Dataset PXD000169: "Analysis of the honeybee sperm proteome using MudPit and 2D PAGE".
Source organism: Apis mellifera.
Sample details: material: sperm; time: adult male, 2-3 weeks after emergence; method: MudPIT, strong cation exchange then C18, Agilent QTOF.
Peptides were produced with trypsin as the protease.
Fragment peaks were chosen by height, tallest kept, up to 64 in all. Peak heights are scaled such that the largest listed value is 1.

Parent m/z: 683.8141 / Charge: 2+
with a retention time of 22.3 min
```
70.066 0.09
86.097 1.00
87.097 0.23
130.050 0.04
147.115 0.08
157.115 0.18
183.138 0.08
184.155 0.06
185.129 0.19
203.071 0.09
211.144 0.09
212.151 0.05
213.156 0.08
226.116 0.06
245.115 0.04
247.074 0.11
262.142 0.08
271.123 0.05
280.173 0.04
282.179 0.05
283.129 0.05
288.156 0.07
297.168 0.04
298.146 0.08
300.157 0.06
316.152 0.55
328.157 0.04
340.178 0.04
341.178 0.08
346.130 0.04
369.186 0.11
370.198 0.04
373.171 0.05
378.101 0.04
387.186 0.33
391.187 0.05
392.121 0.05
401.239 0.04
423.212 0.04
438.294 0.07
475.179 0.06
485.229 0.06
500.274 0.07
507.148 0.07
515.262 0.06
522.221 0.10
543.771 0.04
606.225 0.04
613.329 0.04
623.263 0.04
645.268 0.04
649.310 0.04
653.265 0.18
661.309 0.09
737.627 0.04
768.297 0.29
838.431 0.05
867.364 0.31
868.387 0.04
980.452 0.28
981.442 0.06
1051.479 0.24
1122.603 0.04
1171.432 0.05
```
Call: SDLALVDMMEDK
ID confidence: 99%
Modified residues: none; Chemical formula: C56H95N13O22S2; Mass error: -1.4 ppm; Share of listed intensity explained: 64%; Bonds covered: 10 of 11; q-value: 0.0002; Taxon: Apis mellifera; Neutral mass: 1365.614 Da
Ions assigned:
```
70.066 0.09 <none>
86.097 1.00 <L/I immonium>
87.097 0.23 <none>
130.050 0.04 <none>
147.115 0.08 <y1>
157.115 0.18 <none>
183.138 0.08 <none>
184.155 0.06 <none>
185.129 0.19 <int(LA)>
203.071 0.09 <b2>
211.144 0.09 <none>
212.151 0.05 <none>
213.156 0.08 <none>
226.116 0.06 <none>
245.115 0.04 <y2-17>
247.074 0.11 <int(DM)>
262.142 0.08 <y2>
271.123 0.05 <none>
280.173 0.04 <none>
282.179 0.05 <none>
283.129 0.05 <none>
288.156 0.07 <a3>
297.168 0.04 <none>
298.146 0.08 <b3-18>
300.157 0.06 <int(DLA)>
316.152 0.55 <b3>
328.157 0.04 <none>
340.178 0.04 <none>
341.178 0.08 <none>
346.130 0.04 <none>
369.186 0.11 <b4-18>
370.198 0.04 <none>
373.171 0.05 <y3-18>
378.101 0.04 <none>
387.186 0.33 <b4>
391.187 0.05 <y3>
392.121 0.05 <none>
401.239 0.04 <none>
423.212 0.04 <none>
438.294 0.07 <none>
475.179 0.06 <none>
485.229 0.06 <none>
500.274 0.07 <b5>
507.148 0.07 <none>
515.262 0.06 <none>
522.221 0.10 <y4>
543.771 0.04 <none>
606.225 0.04 <none>
613.329 0.04 <none>
623.263 0.04 <none>
645.268 0.04 <none>
649.310 0.04 <none>
653.265 0.18 <y5>
661.309 0.09 <none>
737.627 0.04 <none>
768.297 0.29 <y6>
838.431 0.05 <none>
867.364 0.31 <y7>
868.387 0.04 <none>
980.452 0.28 <y8>
981.442 0.06 <y8 isotope>
1051.479 0.24 <y9>
1122.603 0.04 <none>
1171.432 0.05 <none>
```